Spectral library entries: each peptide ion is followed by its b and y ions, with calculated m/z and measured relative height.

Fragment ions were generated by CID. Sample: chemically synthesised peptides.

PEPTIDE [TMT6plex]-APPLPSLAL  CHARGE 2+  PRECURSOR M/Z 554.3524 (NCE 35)
500.308 73 y5
608.397 100 b4
792.482 13 b6
807.497 7 y8
905.566 13 b7

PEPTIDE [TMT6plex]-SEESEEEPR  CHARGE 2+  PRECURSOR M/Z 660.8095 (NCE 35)
272.172 68 y2
317.202 3 b1
401.214 8 y3
446.245 9 b2
530.257 19 y4
575.287 16 b3
746.332 14 y6
791.362 23 b5
875.374 7 y7
920.405 34 b6
1004.417 3 y8
1049.447 100 b7
1146.500 3 b8

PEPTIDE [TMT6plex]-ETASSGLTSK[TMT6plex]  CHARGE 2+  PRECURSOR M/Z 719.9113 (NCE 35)
359.213 61 b1
376.276 89 y1
460.260 44 b2
463.308 61 y2
490.285 11 y8++
531.298 56 b3
564.355 83 y3
618.330 56 b4
677.440 61 y4
705.362 78 b5
734.461 56 y5
762.383 33 b6
821.493 72 y6
875.467 61 b7
908.525 83 y7
976.515 33 b8
979.562 67 y8
1063.547 22 b9
1080.610 100 y9

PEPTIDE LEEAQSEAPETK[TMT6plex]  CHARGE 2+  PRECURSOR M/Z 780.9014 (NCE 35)
243.134 2 b2
372.177 3 b3
376.276 5 y1
443.214 3 b4
477.323 6 y2
559.798 2 y8++
571.272 8 b5
595.317 2 y9++
606.366 3 y3
658.304 5 b6
659.838 8 y10++
703.419 100 y4
724.359 2 y11++
774.456 22 y5
787.347 1 b7
858.384 36 b8
903.498 11 y6
990.531 20 y7
1084.479 2 b10
1118.589 5 y8
1185.527 4 b11
1189.626 2 y9

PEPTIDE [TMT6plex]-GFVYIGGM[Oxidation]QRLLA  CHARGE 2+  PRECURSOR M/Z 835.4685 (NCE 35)
287.192 2 b1
434.260 8 b2
533.328 9 b3
600.383 4 y5
618.842 1 y11++
677.861 5 b10++
692.376 2 y12++
696.392 13 b4
734.403 16 b11++
747.418 11 y6
790.945 44 b12++
804.440 100 y7
809.476 13 b5
861.461 7 y8
866.497 3 b6
923.519 2 b7
974.545 5 y9
1070.554 2 b8
1137.609 5 y10
1236.677 2 y11
1383.745 2 y12

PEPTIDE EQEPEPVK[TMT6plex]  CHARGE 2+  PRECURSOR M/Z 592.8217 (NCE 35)
258.108 3 b2
351.223 4 y4++
376.276 53 y1
387.151 17 b3
399.750 92 y5++
464.271 9 y6++
475.344 9 y2
484.204 3 b4
528.300 5 y7++
572.397 100 y3
613.246 3 b5
701.440 3 y4
798.492 53 y5
809.368 6 b7
927.535 3 y6

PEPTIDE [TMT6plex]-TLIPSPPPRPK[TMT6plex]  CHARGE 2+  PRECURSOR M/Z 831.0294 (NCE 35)
331.218 10 b1
376.276 2 y1
444.302 34 b2
460.798 1 y6++
473.328 2 y2
552.840 3 y8++
557.386 48 b3
594.869 1 b9++
609.382 1 y9++
726.482 1 y4
741.471 6 b5
823.535 1 y5
920.588 13 y6
1007.620 3 y7
1104.673 100 y8
1217.757 7 y9
1330.841 4 y10

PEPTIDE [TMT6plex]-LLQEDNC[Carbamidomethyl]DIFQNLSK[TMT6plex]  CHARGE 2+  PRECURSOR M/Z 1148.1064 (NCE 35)
343.254 9 b1
376.276 23 y1
456.338 16 b2
463.308 24 y2
576.392 15 y3
584.397 20 b3
597.340 1 y8++
690.435 25 y4
713.440 20 b4
734.377 1 y10++
818.493 19 y5
828.466 100 b5
920.441 1 y13++
942.509 18 b6
965.562 65 y6
976.983 4 y14++
1078.646 75 y7
1102.540 25 b7
1193.673 19 y8
1217.567 87 b8
1330.651 43 b9
1353.703 11 y9
1467.746 66 y10
1477.719 15 b10
1582.773 25 y11
1605.778 17 b11
1711.816 11 y12
1719.821 11 b12
1832.905 11 b13
1839.874 10 y13
1919.937 7 b14
1952.958 8 y14

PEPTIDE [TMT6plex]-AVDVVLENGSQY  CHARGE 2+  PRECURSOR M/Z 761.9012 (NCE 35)
301.207 6 b1
310.140 2 y2
400.276 7 b2
454.193 2 y4
515.303 100 b3
568.236 5 y5
614.371 24 b4
697.279 5 y6
713.440 22 b5
810.363 6 y7
826.524 19 b6
909.431 2 y8
955.566 21 b7
1008.500 8 y9
1069.609 4 b8
1126.631 3 b9
1213.663 5 b10

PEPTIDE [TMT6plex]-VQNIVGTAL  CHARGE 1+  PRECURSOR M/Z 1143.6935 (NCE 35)
329.239 3 b1
457.297 14 b2
571.340 51 b3
684.424 88 b4
783.493 100 b5
815.462 2 y8
840.514 38 b6
941.562 78 b7
1012.599 67 b8

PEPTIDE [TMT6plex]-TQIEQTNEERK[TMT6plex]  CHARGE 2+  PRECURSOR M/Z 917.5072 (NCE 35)
331.218 17 b1
376.276 8 y1
459.276 41 b2
572.361 35 b3
661.419 1 y3
688.373 2 y9++
701.403 100 b4
790.462 4 y4
829.462 2 b5
1044.552 2 b7
1133.611 69 y7
1262.654 44 y8
1375.738 27 y9
1458.739 4 b10
1503.797 12 y10

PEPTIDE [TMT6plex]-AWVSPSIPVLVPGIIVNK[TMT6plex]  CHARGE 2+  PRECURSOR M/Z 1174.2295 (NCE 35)
376.276 6 y1
487.287 18 b2
490.319 8 y2
586.355 26 b3
589.387 9 y3
591.395 2 y9++
673.387 33 b4
702.471 9 y4
745.997 3 y12++
770.440 1 b5
789.513 2 y13++
815.555 2 y5
857.472 23 b6
872.577 3 y6
881.556 2 y15++
931.090 2 y16++
969.629 100 y7
970.556 90 b7
1024.130 2 y17++
1067.609 3 b8
1068.698 16 y8
1181.782 5 y9
1279.761 15 b10
1280.850 11 y10
1377.903 85 y11
1378.830 79 b11
1490.987 3 y12
1532.904 2 b13
1578.019 3 y13
1645.988 2 b14
1675.072 23 y14
1759.072 2 b15
1762.104 14 y15
1858.140 3 b16
1861.172 4 y16
1972.183 2 b17

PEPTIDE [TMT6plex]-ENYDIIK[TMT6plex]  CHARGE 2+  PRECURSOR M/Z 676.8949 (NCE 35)
359.213 15 b1
376.276 39 y1
473.256 13 b2
489.360 24 y2
602.444 85 y3
636.319 10 b3
717.471 15 y4
751.346 100 b4
864.430 30 b5
880.534 12 y5
977.514 31 b6
994.577 25 y6

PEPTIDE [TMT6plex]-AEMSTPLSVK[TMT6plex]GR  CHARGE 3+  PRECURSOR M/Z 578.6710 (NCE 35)
175.119 8 y1
232.140 5 y2
295.203 5 y3++
301.207 22 b1
344.737 10 y4++
388.253 10 y5++
430.250 60 b2
444.795 5 y6++
493.321 67 y7++
543.845 30 y8++
561.290 32 b3
587.361 12 y9++
589.398 15 y3
648.322 32 b4
652.882 60 y10++
688.467 12 y4
717.403 73 y11++
749.370 90 b5
751.936 48 b10++
775.499 32 y5
780.447 100 b11++
888.583 8 y6
959.507 10 b7
985.636 38 y7
1046.539 5 b8
1086.683 5 y8
1173.715 8 y9